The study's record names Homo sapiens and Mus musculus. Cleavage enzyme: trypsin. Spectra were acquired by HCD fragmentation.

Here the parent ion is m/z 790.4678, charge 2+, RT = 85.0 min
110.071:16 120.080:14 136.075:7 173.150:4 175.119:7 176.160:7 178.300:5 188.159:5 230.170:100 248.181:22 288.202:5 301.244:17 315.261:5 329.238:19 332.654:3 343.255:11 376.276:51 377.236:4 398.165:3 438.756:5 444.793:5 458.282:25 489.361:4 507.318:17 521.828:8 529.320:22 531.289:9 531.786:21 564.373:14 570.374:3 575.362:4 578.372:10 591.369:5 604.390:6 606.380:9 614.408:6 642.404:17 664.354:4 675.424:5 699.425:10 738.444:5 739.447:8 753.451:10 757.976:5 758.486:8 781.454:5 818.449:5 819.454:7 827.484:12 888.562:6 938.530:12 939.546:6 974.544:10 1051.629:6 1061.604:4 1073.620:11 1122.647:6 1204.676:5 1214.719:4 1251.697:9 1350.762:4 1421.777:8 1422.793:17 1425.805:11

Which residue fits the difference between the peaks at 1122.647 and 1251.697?
Difference 129.050, in line with glutamate (E) (residue mass 129.043).

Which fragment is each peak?
  230.170 tag ion
  376.276 y1
  458.282 b2
  529.320 b3
  329.238 b1
  301.244 a1
  507.318 y2
  642.404 b4
  120.080 imm(F)
  827.484 b6
  938.530 y6
  1073.620 b8
  699.425 b5
  974.544 b7
  753.451 y4
  606.380 y3
  1251.697 y9
  1051.629 y7
  1122.647 y8
  614.408 a4
  781.454 precursor-H2O^2
  1204.676 b9

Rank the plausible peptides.
  [TMT6plex]-VEALGQFVMK[TMT6plex], 0.99

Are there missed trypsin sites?
None present.